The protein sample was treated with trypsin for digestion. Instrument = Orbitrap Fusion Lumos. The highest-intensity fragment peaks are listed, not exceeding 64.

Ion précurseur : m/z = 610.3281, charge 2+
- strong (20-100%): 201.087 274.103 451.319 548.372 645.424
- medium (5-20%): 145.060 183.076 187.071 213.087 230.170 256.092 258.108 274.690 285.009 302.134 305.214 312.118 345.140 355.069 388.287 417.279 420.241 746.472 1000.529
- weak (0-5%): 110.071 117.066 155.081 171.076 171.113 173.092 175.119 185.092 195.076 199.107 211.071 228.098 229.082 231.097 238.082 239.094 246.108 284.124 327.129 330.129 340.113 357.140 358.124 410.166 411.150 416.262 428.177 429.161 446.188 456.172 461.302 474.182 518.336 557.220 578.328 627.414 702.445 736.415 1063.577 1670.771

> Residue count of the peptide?
Residue count: 9.

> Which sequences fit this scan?
SGEAETPPK(tmtpro)
Match probability: 99%

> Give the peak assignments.
a2	117.066
b2	145.060
int. TP-CO	171.113
int. EA-CO	173.092
int. EA-H2O	183.076
int. GE	187.071
int. TP	199.107
int. EA	201.087
int. ET-H2O	213.087
int. ET	231.097
a3	246.108
b3-H2O	256.092
int. GEA	258.108
b3	274.103
int. AET-H2O	284.124
int. AET	302.134
intact tag	305.214
int. EAE-H2O	312.118
b4-H2O	327.129
int. EAE	330.129
b4	345.140
a5	446.188
y1	451.319
b5-H2O	456.172
b5	474.182
y2	548.372
b6-H2O	557.220
y3-H2O	627.414
y3	645.424
y4	746.472

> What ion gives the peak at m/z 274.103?
m/z 274.103 is due to b3, that is, the first 3 residues (SGE), charge 1+.

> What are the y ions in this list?
y1, y2, y3 and y4.